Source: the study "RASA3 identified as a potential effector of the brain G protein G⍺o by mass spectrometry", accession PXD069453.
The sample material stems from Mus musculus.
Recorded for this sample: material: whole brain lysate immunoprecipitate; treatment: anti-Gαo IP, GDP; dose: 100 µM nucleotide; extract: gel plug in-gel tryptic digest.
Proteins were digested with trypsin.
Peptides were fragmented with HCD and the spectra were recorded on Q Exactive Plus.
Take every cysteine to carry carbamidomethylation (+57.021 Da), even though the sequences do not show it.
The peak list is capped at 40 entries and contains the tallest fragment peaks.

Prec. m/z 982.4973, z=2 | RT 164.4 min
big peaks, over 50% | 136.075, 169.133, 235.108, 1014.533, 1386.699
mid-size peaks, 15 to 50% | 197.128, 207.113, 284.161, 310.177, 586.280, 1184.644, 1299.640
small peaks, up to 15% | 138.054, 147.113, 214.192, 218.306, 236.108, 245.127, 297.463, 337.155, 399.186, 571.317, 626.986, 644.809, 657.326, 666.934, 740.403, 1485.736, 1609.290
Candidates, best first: {"YAFPVSN(+0.98)GLPLFAFEYK": "high"}
Modified residues: deamidation on N7
Formula: C98H134N18O25
Calculated monoisotopic mass: 1962.9768 Da
Precursor error: +1.7 ppm
Explained intensity: 73%
Observed mass: 1962.980 Da
Order taken from the database: Y1-A2, F3-V5, S6-N7, G8-L9, P10-F12, A13-E15
Annotation: [(147.11, "y1"), (310.18, "y2"), (657.33, "y5"), (1014.53, "y8"), (1184.64, "y10"), (1386.70, "y12"), (235.11, "b2"), (207.11, "a2"), (169.13, "int. PV-CO"), (197.13, "int. PV"), (245.13, "int. FP"), (284.16, "int. PVS"), (399.19, "int. PVSN(+0.98)"), (136.08, "imm(Y)")]